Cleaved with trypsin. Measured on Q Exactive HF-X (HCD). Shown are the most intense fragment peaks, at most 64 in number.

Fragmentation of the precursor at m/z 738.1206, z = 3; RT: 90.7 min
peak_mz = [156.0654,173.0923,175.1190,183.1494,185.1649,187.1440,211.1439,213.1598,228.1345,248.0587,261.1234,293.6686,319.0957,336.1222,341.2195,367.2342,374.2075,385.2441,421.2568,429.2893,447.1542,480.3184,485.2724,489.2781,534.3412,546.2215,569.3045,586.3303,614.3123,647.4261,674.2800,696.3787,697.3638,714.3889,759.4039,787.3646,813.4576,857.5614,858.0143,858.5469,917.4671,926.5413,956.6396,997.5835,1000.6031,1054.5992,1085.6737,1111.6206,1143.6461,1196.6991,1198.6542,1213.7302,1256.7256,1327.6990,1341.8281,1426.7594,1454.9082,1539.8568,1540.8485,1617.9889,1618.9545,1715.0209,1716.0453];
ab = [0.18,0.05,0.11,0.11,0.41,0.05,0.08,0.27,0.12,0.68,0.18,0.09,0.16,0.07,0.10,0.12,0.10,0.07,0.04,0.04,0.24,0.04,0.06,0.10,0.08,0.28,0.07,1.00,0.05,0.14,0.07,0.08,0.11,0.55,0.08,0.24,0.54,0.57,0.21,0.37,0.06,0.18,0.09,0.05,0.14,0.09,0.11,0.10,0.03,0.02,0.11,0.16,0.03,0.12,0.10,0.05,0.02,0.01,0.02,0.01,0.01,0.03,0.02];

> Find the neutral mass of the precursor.
Taking the proton mass 1.00728 off the m/z and then multiplying by 3 gives 2211.340 Da.

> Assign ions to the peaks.
175.1190 y1, 185.1649 a2, 213.1598 b2, 367.2342 b4-H2O, 374.2075 LPY internal, 385.2441 b4, 421.2568 y3, 429.2893 y7++, 480.3184 b5-H2O, 485.2724 KQEV internal, 534.3412 y4, 647.4261 y5, 759.4039 PYIKQE internal, 857.5614 y7, 858.0143 y14++, 956.6396 y8, 1000.6031 y17++, 1085.6737 y9, 1196.6991 y10-NH3, 1213.7302 y10, 1256.7256 b11, 1341.8281 y11, 1454.9082 y12, 1617.9889 y13, 1715.0209 y14

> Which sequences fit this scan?
  IVATLPYIKQEVPIIIVFR, very strong

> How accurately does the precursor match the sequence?
+0.2 ppm, based on a calculated m/z of 738.1204.

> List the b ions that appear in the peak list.
b2, b4 and b11.

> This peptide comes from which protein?
DNA-directed RNA polymerase II subunit RPB2 (Polr2b, Q8CFI7), residues 256 to 274.

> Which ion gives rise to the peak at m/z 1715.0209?
You are looking at y14 at m/z 1715.0209, which corresponds to the last 14 residues (PYIKQEVPIIIVFR), charge 1+.